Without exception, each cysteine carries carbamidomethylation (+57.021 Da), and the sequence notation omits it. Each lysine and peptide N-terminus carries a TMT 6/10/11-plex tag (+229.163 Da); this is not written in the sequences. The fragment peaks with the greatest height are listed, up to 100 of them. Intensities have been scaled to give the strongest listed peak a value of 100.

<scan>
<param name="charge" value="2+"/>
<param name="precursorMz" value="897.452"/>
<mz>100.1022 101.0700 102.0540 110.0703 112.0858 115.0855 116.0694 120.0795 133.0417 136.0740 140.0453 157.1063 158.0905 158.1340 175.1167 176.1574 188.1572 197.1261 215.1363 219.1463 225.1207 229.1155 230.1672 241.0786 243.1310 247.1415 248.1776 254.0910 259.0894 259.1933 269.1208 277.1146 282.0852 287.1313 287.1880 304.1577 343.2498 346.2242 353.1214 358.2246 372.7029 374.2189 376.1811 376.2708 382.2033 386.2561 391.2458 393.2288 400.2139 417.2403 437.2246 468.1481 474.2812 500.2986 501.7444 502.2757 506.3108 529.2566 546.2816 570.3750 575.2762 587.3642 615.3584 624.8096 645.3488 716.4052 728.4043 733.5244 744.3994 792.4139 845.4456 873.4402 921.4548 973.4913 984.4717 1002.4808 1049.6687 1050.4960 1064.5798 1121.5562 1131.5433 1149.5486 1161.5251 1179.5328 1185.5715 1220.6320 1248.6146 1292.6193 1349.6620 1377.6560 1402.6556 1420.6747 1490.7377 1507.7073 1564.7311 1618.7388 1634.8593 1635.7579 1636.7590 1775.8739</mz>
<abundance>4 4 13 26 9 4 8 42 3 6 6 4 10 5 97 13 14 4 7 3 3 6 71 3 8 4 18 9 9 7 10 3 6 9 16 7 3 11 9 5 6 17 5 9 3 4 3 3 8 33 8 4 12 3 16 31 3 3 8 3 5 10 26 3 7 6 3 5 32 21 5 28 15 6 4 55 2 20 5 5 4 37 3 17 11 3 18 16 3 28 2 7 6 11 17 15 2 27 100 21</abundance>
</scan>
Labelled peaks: y1 +R = 175.1167 | y2 +E = 304.1577 | y3 +L = 417.2403 | y4 +E = 546.2816 | y5 +V = 645.3488 | y6 +F = 792.4139 | y7 +E = 921.4548 | y8 +E = 1050.4960 | y9 +E = 1179.5328 | y10 +L = 1292.6193 | y11 +Q = 1420.6747 | y12 +S = 1507.7073 | b1 +G = 287.1880 | b2 +S = 374.2189 | b3 +Q = 502.2757 | b4 +L = 615.3584 | b5 +E = 744.3994 | b6 +E = 873.4402 | b7 +E = 1002.4808 | b8 +F = 1149.5486 | b9 +V = 1248.6146 | b10 +E = 1377.6560 | b11 +L = 1490.7377 | y1-H2O = 157.1063 | y1-NH3 = 158.0905 | y2-NH3 = 287.1313 | y3-NH3 = 400.2139 | y4-NH3 = 529.2566 | y9-H2O = 1161.5251 | y11-H2O = 1402.6556 | b7-H2O = 984.4717 | b8-H2O = 1131.5433 | a1 = 259.1933 | a2 = 346.2242 | a3 = 474.2812 | a4 = 587.3642 | a5 = 716.4052 | a6 = 845.4456 | a8 = 1121.5562 | a10 = 1349.6620 | int. LE-CO = 215.1363 | int. FV-CO = 219.1463 | int. LE-H2O = 225.1207 | int. VE = 229.1155 | int. EE-H2O = 241.0786 | int. LE = 243.1310 | int. FV = 247.1415 | int. EE = 259.0894 | int. EF = 277.1146 | int. EFV = 376.1811 | imm. Q = 101.0700 | imm. E = 102.0540 | imm. R-NH3 = 112.0858 | imm. F = 120.0795 | tag ion = 230.1672
Proposed sequence: GSQLEEEFVELER
ID confidence: very high
Modifications: only the fixed ones
Formula: C75[13C]4H125N18[15N]O28
Theoretical neutral mass: 1792.9046 Da
Species: Nematostella vectensis

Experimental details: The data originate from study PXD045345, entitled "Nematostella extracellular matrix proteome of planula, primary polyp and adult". The sample comes from Nematostella vectensis. The sample: material: decellularized mesoglea (extracellular matrix). The protease used was trypsin. Note that the instrument was Q Exactive.